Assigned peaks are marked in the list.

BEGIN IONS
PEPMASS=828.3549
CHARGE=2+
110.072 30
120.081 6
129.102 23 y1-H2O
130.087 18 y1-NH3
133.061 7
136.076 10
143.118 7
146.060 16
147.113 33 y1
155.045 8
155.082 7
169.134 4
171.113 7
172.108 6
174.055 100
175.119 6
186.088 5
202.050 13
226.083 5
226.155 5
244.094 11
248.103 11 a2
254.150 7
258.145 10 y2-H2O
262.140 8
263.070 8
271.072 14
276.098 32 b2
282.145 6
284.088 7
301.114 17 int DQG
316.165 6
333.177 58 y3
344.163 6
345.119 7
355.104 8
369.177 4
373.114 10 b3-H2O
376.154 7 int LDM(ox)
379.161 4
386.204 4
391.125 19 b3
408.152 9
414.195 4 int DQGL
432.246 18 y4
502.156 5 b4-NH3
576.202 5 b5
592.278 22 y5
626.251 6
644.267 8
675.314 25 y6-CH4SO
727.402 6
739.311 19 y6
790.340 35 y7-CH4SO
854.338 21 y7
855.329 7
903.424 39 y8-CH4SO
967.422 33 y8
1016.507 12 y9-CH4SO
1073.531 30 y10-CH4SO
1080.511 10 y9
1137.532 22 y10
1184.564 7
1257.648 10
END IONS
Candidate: GW(diox)DQGLLDM(ox)C(cam)VGEK (prob. 0.90)
PTMs: dioxidation on W2, oxidation on M9 and carbamidomethylation on C10
Formula: C68H106N18O26S2
Matched intensity: 58%
Cleavages seen: 11 of 13
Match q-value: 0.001
Measured neutral mass: 1654.695 Da

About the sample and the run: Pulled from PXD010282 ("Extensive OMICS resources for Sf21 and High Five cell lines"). The study's record names Spodoptera frugiperda and Trichoplusia ni. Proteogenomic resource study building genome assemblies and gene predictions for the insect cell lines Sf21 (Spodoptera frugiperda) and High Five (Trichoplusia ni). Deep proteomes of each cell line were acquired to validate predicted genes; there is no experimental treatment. Sample conditions: strain: Sf21; material: cells; extract: tryptic peptides, high pH reversed-phase prefractionated; method: MaxQuant Andromeda peak list, HCD FTMS. Cleavage enzyme: trypsin. Processing: isotope clusters collapsed and converted to charge 1; other peaks left as measured.